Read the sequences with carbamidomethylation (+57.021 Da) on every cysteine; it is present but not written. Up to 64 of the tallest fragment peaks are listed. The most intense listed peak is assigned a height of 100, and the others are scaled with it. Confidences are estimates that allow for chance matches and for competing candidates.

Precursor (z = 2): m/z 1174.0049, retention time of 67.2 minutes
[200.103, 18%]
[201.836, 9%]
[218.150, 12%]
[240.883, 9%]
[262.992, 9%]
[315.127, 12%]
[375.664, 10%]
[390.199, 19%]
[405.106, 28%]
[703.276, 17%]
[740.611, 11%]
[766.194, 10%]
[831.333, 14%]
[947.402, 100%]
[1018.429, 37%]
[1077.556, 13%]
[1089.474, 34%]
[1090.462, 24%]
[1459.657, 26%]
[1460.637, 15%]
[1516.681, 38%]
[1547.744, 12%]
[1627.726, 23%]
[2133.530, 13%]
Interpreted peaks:
200.103 b2
218.150 y2
315.127 b3
390.199 y4
405.106 internal-DEC
703.276 b6
831.333 b7
947.402 y9
1018.429 y10
1089.474 y11
1459.657 y15
1516.681 y16
1627.726 y17-NH3
Possible sequences:
1. AQDECVQGPSSVAAPSEEDGDAK	very likely, 90%
Modified residues: only the fixed ones | Matched intensity: 74% | Backbone bonds with an ion: 10 of 22 | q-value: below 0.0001 | Source protein: Uncharacterized protein (LtaPh_1503300, A0A640KHI2) | Order taken from the database: A1-Q2, E4-V6, P9-V12, P15-D19, G20-D21, A22-K23

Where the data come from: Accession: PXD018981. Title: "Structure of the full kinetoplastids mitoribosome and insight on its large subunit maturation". Species listed for the study: Leishmania tarentolae and Trypanosoma cruzi cruzi. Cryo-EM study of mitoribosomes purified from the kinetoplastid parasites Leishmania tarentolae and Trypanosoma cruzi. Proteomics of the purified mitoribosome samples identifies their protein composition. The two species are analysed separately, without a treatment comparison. Enzyme: trypsin. Fragmentation: HCD; instrument: Q Exactive.